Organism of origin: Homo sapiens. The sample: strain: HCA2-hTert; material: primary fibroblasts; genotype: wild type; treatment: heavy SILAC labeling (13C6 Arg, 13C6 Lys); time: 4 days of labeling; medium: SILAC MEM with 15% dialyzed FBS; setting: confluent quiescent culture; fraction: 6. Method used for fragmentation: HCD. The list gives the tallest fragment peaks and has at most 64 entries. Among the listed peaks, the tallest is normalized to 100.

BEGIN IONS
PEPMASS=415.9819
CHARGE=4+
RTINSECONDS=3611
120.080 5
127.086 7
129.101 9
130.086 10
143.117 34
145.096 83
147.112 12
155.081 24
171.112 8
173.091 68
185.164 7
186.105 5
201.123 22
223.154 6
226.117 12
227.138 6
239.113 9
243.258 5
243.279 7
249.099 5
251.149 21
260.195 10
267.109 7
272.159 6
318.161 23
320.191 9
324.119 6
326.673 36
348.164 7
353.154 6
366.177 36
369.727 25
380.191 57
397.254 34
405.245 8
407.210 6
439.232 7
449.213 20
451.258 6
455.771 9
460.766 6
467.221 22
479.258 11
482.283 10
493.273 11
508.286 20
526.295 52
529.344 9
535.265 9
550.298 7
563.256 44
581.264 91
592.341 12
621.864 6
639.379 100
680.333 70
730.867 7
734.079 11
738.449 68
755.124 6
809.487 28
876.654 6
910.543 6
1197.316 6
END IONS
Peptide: DLHTNVATAVLEHIK (0.99)
Modifications: none | Matched intensity: 83% | Bond coverage: 12 of 14
Fragment ions:
mz,ion
129.10,y_1-H2O+
130.09,y_1-NH3+
143.12,int VA-CO
145.10,int AT-CO
147.11,y_1+
155.08,int AT-H2O
171.11,int VA
173.09,int AT
201.12,a_2+
223.15,int LH-CO
239.11,int HT
249.10,int EH-H2O
251.15,int LH
260.20,y_2+
267.11,int EH
272.16,int VAT
320.19,y_5++
348.16,b_3-H2O+
353.15,int HTN
366.18,b_3+
369.73,y_6++
380.19,int LEH
397.25,y_3+
405.25,y_7++
449.21,b_4-H2O+
455.77,y_8++
467.22,b_4+
479.26,int VLEH
482.28,y_9-H2O++
493.27,int LEHI
508.29,y_4-H2O+
526.30,y_4+
563.26,b_5-H2O+
581.26,b_5+
639.38,y_5+
680.33,b_6+
738.45,y_6+
809.49,y_7+
910.54,y_8+